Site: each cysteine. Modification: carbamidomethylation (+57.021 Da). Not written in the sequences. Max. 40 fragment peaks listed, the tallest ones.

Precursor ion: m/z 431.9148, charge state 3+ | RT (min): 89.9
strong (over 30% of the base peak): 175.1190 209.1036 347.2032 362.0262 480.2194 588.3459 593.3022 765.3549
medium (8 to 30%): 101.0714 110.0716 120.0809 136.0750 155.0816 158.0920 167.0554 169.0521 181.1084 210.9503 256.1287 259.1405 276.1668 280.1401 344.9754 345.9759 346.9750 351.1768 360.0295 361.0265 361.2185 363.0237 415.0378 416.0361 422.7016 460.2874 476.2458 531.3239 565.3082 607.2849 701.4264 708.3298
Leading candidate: HAAAELLGALATR
Confidence in the match: 0.99
Alternatives: n/a
PTMs: none
Monoisotopic mass: 1292.7201 Da
Cleavages seen: 11 of 12
Order not fixed by the main ion series: H1-A2
Interpreted peaks: y1 175.1190, y2 276.1668, y3 347.2032, y4 460.2874, y5 531.3239, y6 588.3459, y7 701.4264, b2 209.1036, b3 280.1401, b4 351.1768, b5 480.2194, b6 593.3022, y1-NH3 158.0920, y2-NH3 259.1405, a2 181.1084, a6 565.3082, imm(H) 110.0716

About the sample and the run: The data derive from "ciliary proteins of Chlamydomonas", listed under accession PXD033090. Sample origin: Chlamydomonas reinhardtii. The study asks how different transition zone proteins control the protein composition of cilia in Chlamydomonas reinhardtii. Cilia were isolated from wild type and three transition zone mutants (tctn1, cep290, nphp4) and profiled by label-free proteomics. The sample: strain: 21gr (CC-1690, mt+); genotype: wild type; material: cilia. The digesting enzyme was trypsin. The instrument was Q Exactive HF, and the fragmentation method was HCD.